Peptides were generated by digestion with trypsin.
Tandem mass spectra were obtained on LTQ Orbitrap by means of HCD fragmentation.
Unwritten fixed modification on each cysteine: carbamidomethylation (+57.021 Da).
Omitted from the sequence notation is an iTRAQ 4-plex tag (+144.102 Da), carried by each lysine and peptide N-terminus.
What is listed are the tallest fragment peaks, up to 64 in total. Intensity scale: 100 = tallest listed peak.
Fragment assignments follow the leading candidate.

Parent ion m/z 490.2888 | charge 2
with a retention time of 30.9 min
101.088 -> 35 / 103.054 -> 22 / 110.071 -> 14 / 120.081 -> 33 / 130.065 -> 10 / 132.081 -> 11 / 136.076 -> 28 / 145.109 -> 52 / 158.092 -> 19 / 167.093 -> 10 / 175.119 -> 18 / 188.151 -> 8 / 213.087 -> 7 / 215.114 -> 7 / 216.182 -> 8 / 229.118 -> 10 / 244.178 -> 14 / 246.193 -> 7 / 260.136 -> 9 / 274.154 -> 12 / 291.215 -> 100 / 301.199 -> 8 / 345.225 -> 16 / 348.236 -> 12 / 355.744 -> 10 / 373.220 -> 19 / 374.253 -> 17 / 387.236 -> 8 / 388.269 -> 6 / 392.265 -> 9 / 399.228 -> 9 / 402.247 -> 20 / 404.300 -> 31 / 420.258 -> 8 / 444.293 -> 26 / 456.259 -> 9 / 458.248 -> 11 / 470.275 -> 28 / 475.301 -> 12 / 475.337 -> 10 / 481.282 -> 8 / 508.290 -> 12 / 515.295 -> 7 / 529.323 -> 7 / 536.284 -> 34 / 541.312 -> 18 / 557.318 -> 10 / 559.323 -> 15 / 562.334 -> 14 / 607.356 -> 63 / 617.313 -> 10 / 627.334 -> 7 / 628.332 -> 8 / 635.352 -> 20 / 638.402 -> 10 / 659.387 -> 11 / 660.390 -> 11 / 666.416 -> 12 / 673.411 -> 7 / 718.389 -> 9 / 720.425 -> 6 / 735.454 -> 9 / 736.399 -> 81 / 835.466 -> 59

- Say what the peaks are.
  {"y1 +R": 175.12, "y3 +IG": 345.23, "y4 +V": 444.29, "y5 +Y": 607.36, "y6 +E": 736.40, "b1 +V": 244.18, "b2 +E": 373.22, "b3 +Y": 536.28, "b4 +V": 635.35, "y1-NH3": 158.09, "y2-NH3": 215.11, "y6-H2O": 718.39, "a1": 216.18, "a3": 508.29, "precursor-H2O++": 481.28, "Imm-Y": 136.08, "tag ion": 145.11}

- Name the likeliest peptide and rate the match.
  VEYVIGR
Confidence: 99%